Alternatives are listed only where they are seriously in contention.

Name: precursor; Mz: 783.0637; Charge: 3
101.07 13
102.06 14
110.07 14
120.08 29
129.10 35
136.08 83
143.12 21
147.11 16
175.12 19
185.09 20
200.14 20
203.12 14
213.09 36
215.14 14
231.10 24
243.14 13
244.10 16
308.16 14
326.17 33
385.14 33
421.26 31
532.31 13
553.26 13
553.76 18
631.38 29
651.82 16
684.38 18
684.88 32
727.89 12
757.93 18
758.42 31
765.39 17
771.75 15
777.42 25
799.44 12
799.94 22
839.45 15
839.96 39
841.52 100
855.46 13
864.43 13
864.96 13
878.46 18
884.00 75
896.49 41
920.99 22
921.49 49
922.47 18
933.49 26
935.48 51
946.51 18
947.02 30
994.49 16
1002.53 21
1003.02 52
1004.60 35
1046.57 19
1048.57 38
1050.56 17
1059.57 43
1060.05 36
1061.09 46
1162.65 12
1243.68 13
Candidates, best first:
  ETLYNEALDHLLGPTYAEAVK, probability 0.90
Modifications: none
Elemental formula: C106H163N25O35
Monoisotopic mass: 2346.1743 Da
Explained intensity: 28%
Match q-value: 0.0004
Protein: Trigger factor (tig, A0A8S0Y1G2)
Position in protein: 61-81
Taxon: Acididesulfobacillus acetoxydans
Peak assignments:
- 102.06: a1
- 110.07: Imm-H
- 129.10: y1-18
- 136.08: Imm-Y
- 147.11: y1
- 213.09: b2-18
- 231.10: b2
- 326.17: b3-18
- 799.44: y15^2+
- 799.94: y15^2+ isotope
- 855.46: y16-17^2+
- 878.46: y8
- 920.99: y17^2+
- 935.48: y9
- 1002.53: y18^2+
- 1048.57: y10
- 1050.56: y19-17^2+

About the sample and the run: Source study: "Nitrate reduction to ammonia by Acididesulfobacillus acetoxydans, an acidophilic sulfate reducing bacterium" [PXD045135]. The sample under study is from Acididesulfobacillus acetoxydans. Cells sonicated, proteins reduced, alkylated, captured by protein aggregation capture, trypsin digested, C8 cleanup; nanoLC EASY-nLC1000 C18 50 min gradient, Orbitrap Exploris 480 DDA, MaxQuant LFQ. Experimental condition: strain: DSM 29876; material: cells; medium: anoxic basal medium with glycerol and yeast extract; time: mid-exponential phase; treatment: nitrate as electron acceptor (20 mM nitrate). Protein digestion was performed with trypsin. Spectra were recorded on Orbitrap Exploris 480 using HCD fragmentation.